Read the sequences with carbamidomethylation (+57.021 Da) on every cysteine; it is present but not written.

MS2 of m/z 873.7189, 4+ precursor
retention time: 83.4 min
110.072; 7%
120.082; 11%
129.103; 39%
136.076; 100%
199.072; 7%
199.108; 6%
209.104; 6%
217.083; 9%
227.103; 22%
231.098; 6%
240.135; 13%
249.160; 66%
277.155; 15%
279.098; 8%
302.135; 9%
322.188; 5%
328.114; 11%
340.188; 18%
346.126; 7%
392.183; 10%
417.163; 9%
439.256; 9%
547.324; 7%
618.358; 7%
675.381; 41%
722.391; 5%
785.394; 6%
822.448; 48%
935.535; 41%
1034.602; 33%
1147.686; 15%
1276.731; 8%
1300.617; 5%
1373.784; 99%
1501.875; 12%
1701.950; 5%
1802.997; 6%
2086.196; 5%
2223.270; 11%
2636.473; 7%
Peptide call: LYDTEAYTQALHAVITAEKPEIVLFGATTLGR
Match probability: 0.99
Modified residues: none | Elemental formula: C159H251N39O49 | Precursor error: +3.4 ppm | Bond coverage: 17 of 31 | Stretches of unproven order: L1-Y2, T4-Y7, T8-L11, A13-I15, A17-E18, T28-R32
Marked peaks: 547.324 is y5 | 618.358 is y6 | 675.381 is y7 | 822.448 is y8 | 935.535 is y9 | 1034.602 is y10 | 1147.686 is y11 | 1276.731 is y12 | 1373.784 is y13 | 1501.875 is y14 | 1701.950 is y16 | 1802.997 is y17 | 2086.196 is y20 | 2223.270 is y21 | 2636.473 is y25 | 277.155 is b2 | 392.183 is b3 | 249.160 is a2 | 199.072 is int. DT-H2O | 199.108 is int. PE-CO | 209.104 is int. HA | 217.083 is int. DT | 227.103 is int. PE | 231.098 is int. TE | 279.098 is int. YD | 302.135 is int. TEA | 322.188 is int. ALH | 328.114 is int. DTE-H2O | 340.188 is int. PEI | 346.126 is int. DTE | 417.163 is int. DTEA | 439.256 is int. PEIV | 110.072 is imm H | 120.082 is imm F | 136.076 is imm Y

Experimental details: Recorded for this sample: material: cell pellet. Enzyme used for proteolysis: trypsin. MS instrument: Q Exactive.